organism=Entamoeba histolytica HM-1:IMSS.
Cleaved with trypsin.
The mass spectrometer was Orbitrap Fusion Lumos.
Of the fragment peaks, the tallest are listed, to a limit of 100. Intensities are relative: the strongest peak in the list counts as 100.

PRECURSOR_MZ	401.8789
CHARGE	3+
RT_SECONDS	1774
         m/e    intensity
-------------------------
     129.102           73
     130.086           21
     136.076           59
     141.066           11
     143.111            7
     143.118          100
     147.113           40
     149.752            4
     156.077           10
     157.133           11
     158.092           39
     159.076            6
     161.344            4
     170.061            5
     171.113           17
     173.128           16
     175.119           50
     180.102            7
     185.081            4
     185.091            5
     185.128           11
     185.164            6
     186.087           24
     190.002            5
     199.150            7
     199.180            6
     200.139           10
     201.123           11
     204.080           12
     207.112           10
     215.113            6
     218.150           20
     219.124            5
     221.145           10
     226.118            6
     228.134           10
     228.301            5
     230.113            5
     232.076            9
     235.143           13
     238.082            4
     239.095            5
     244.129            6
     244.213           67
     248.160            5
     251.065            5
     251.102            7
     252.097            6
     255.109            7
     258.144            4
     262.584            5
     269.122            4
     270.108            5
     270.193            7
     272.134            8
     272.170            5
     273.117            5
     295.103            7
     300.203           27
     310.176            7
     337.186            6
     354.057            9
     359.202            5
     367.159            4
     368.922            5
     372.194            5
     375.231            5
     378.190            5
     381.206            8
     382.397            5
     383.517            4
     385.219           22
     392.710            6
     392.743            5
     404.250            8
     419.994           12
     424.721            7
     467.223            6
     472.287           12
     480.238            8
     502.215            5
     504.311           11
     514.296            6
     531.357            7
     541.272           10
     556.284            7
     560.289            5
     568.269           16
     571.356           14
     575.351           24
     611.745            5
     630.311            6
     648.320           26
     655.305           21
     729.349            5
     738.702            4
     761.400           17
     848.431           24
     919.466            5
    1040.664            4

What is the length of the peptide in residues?
The peptide has 11 residues.

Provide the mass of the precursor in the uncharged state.
1202.615 Da; that is (m/z − 1.00728) times 3.

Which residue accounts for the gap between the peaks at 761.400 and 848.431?
The observed gap, 87.031, agrees with the residue mass of serine (S), 87.032.

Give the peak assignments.
y1-H2O 129.102
y1-NH3 130.086
a2 143.118
y1 147.113
b2 171.113
internal NAS-H2O 255.109
y2-H2O 258.144
internal NAS 273.117
y6++ 381.206
y3 404.250
y7++ 424.721
internal EDKE 502.215
y5-H2O 630.311
y5 648.320
y6 761.400
y7 848.431
y8 919.466

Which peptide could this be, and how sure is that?
- GINASIEDKEK - secure, 99%

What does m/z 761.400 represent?
m/z 761.400 is assigned as y6, that is, the last 6 residues (IEDKEK), charge 1+.

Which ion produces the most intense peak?
m/z 143.118 = a2; the first 2 residues (GI), charge 1+, minus CO.

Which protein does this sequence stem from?
ATP-binding cassette, putative (EHI_178050, C4M558), residues 1038 to 1048; number of other genes with the same peptide: 1.